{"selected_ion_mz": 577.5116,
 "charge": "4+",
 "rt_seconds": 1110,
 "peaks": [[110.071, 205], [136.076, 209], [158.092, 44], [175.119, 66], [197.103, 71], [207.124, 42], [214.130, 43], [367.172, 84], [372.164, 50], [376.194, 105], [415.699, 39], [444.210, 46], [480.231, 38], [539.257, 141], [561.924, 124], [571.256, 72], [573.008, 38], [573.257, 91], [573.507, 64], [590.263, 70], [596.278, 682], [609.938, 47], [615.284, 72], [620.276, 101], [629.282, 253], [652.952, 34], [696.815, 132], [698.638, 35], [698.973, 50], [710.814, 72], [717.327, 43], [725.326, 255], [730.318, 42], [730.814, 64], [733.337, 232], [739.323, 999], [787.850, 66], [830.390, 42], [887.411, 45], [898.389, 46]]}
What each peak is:
- y1 +R, 175.119
- y4 +GSG, 376.194
- y5 +Y, 539.257
- y6 +G, 596.278
- y7 +H, 733.337
- y7++, 367.172
- y8 +P, 830.390
- y8++, 415.699
- y9 +G, 887.411
- y9++, 444.210
- y16+++, 561.924
- y18+++ +SG, 609.938
- y19+++ +E, 652.952
- y20+++ +H, 698.638
- b2 +GR, 214.130
- b4 +HE, 480.231
- b12++, 629.282
- b13++ +Y, 710.814
- b14++ +G, 739.323
- b15++ +P, 787.850
- b16+++ +H, 571.256
- b17+++ +G, 590.263
- y1-NH3, 158.092
- b2-NH3, 197.103
- b12-H2O++, 620.276
- b14-H2O++, 730.318
- b14-NH3++, 730.814
- precursor-H2O++++, 573.008
- precursor-NH3++++, 573.257
- immonium H, 110.071
- immonium Y, 136.076
- precursor-NH3++++ iso1, 573.507
- y20+++ iso1, 698.973
Shortlist:
- GRHESGSRQ(+0.98)SSSYGPHGYGSGR [0.85]
Mods: deamidation on Q9
Molecular formula: C93H139N35O35
Monoisotopic mass: 2306.0173 Da
Error: +0.0 ppm
Bonds covered: 12 of 21
Protein match: Hornerin (HRNR, Q86YZ3)
Location: 546-567
Residues the ladder does not order: G1-R2, S5-G6, S7-S12, G19-G21

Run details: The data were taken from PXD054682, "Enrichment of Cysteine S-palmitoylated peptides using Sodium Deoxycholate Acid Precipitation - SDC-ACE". Organisms in this study: Acyrthosiphon pisum and Mus musculus. Carbonate membrane enrichment, NEM blocking of free cysteines, Lys-C/trypsin digestion, TMTpro labelling, SDC acid precipitation, DTT de-palmitoylation and iodoacetamide alkylation, high-pH RP fractionation into 20 fractions; nanoLC C18, Orbitrap Exploris 480, HCD. Recorded for this sample: material: tissue membrane protein fraction (pooled TMT mix of six tissues); tmt channels: kidney, heart, brain, liver, brown adipose tissue, white adipose tissue (2 replicates each), tissue mixture; extract: SDC-ACE enriched de-palmitoylated peptides; method: TMTpro labelling, high pH RP fractionation, Orbitrap Exploris 480, HCD; fraction: high pH fraction 01. The protease here was trypsin. Note that fragmentation was by HCD.